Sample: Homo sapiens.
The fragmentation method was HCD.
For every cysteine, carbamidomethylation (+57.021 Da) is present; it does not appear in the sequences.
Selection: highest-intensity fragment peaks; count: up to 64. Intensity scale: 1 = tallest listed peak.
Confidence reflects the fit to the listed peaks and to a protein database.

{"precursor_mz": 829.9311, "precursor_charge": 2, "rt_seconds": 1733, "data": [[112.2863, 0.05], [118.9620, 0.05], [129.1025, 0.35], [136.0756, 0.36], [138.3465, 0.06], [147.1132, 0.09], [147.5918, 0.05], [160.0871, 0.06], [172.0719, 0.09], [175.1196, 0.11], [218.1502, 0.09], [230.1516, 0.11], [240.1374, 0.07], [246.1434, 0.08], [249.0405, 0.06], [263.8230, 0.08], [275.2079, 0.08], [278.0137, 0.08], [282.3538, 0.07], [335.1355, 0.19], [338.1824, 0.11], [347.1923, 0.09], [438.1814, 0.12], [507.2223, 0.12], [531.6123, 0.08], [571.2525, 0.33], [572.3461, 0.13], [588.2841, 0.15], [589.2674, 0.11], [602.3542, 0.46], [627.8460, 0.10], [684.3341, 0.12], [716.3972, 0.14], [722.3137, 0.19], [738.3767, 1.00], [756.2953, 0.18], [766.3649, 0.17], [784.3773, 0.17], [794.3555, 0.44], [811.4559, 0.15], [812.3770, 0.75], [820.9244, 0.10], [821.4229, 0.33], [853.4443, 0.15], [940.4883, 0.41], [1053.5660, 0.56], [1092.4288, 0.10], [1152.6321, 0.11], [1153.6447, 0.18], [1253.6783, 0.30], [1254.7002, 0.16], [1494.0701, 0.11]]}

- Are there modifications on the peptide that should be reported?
  No, none to report.

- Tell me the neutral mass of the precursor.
  1657.848 Da, which is the difference m/z − 1.00728 multiplied by 2.

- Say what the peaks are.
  [(129.1025, "y1-H2O"), (136.0756, "Y immonium"), (147.1132, "y1"), (172.0719, "b2"), (275.2079, "y2"), (335.1355, "b3"), (338.1824, "int(ISH)"), (507.2223, "b5"), (588.2841, "b6-H2O"), (589.2674, "b6-NH3"), (602.3542, "y5"), (716.3972, "y6"), (820.9244, "p-H2O²⁺"), (821.4229, "p-NH3²⁺"), (853.4443, "y7"), (940.4883, "y8"), (1053.5660, "y9"), (1152.6321, "y10"), (1253.6783, "y11")]

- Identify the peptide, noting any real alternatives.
  #1 GNYATVISHNPETKK [high]